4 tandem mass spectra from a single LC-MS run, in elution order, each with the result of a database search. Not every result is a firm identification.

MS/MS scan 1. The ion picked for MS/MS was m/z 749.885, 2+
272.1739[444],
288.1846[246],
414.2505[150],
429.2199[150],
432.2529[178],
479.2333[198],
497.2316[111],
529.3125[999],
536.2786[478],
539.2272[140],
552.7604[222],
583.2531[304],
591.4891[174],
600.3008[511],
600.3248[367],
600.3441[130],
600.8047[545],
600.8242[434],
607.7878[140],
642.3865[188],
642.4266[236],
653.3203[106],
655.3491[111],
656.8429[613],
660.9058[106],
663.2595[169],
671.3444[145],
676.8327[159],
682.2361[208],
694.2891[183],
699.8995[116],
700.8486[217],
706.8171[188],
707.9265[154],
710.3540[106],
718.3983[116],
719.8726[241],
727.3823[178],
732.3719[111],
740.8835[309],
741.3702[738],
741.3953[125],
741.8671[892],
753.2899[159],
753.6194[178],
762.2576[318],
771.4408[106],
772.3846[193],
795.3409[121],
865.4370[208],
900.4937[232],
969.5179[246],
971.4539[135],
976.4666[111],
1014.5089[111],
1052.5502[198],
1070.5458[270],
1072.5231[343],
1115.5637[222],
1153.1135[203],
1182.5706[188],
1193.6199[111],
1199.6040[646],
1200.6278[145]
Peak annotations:
ion	m/z
y4	529.3125
precursor-NH3++ iso1	741.8671
precursor-NH3++	741.3702
y10	1199.6040
y11++	656.8429
y10++ iso1	600.8047
y10++	600.3008
a2	272.1739
precursor-H2O++	740.8835
b5-NH3	583.2531
y9	1070.5458
y9-H2O	1052.5502
y5	642.3865
y10-NH3	1182.5706
y3	432.2529
b11++	676.8327
y3-H2O	414.2505
b3	429.2199
y6	771.4408
Call: WLQ(deam)GNQELPREK (confidence 45%) or WLQGNQ(deam)ELPREK (confidence 35%) or WLQGN(deam)QELPREK (confidence 20%)

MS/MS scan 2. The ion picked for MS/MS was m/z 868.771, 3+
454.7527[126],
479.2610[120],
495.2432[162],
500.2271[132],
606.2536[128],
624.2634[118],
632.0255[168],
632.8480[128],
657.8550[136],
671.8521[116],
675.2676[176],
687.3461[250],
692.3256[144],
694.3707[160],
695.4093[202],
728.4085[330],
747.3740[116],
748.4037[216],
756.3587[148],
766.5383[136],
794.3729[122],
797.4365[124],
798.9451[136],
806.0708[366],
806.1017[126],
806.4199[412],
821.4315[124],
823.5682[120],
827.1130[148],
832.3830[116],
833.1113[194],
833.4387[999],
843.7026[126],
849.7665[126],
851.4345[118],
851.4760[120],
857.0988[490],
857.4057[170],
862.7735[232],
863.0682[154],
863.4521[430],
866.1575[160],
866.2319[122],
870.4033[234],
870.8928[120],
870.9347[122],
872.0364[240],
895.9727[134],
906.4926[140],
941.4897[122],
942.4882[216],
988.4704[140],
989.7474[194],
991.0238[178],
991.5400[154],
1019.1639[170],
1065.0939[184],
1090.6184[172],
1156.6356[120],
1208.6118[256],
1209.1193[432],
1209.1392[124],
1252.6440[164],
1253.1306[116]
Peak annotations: nothing assigned
Call: none found

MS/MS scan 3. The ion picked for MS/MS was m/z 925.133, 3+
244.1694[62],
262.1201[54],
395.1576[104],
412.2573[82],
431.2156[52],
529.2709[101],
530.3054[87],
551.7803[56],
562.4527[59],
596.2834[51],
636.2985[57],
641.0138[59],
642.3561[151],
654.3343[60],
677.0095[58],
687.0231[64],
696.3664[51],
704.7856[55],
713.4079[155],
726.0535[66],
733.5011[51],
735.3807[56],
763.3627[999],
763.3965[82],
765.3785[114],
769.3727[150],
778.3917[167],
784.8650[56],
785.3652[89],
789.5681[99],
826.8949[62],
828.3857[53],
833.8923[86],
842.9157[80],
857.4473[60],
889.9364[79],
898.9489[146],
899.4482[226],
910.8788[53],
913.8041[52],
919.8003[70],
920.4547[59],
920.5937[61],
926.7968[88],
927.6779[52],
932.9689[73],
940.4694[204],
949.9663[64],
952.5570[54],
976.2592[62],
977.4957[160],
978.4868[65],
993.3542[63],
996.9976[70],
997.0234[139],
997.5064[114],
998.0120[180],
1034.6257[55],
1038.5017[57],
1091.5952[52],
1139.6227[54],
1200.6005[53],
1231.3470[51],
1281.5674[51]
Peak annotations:
ion	m/z
y7	763.3627
y9	977.4957
b7	713.4079
b6	642.3561
y3	395.1576
b5	529.2709
y17-H2O++	949.9663
y2	244.1694
b9	857.4473
b2	262.1201
b7-NH3	696.3664
Call: NFPAVLAGSLYTM(ox)SSQLTLPASLC(triox)PK (confidence 35%) or another sequence or form (confidence 65%)

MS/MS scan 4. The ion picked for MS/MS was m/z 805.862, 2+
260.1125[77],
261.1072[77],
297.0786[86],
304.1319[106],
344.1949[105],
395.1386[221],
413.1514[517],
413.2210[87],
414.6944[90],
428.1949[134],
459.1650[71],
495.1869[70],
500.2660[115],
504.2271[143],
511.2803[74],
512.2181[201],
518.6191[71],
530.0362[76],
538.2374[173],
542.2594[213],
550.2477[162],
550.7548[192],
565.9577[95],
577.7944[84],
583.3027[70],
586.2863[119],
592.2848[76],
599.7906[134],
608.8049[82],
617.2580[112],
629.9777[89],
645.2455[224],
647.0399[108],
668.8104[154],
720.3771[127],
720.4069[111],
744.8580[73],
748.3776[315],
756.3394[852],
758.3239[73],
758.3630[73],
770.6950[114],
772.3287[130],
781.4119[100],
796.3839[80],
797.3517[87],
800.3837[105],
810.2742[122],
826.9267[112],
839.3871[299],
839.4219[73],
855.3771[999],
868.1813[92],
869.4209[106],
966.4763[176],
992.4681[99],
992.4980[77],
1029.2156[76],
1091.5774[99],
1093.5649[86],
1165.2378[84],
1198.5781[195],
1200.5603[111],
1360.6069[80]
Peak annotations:
ion	m/z
b7	855.3771
y6	756.3394
y3	413.1514
b5	645.2455
y3-H2O	395.1386
y4	512.2181
b10	1198.5781
y8	966.4763
internal PFVC(cam)	504.2271
y7	869.4209
internal PFV	344.1949
precursor-NH3++	797.3517
b4	459.1650
Call: AP(ox)C(cam)NWPLPFVC(cam)SF (confidence 55%) or APC(cam)NW(ox)PLPFVC(cam)SF (confidence 15%) or another sequence or form (confidence 30%)

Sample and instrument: Material from Bos taurus was analysed. The study examines the gut microbiome of a herd of rewilded cattle foraging on forest plants, grasses and seaweeds, using metagenomics, metaproteomics and plant DNA sequencing. Faecal samples from one collection period were analysed by metaproteomics to see which forages are digested and how microbial functions look. Conditions of this sample: material: feces; setting: rewilded free-ranging herd, forest and coastal foraging; extract: microbial cell protein, in-gel tryptic digest. Proteolysis was carried out with trypsin. Data acquired on timsTOF Pro.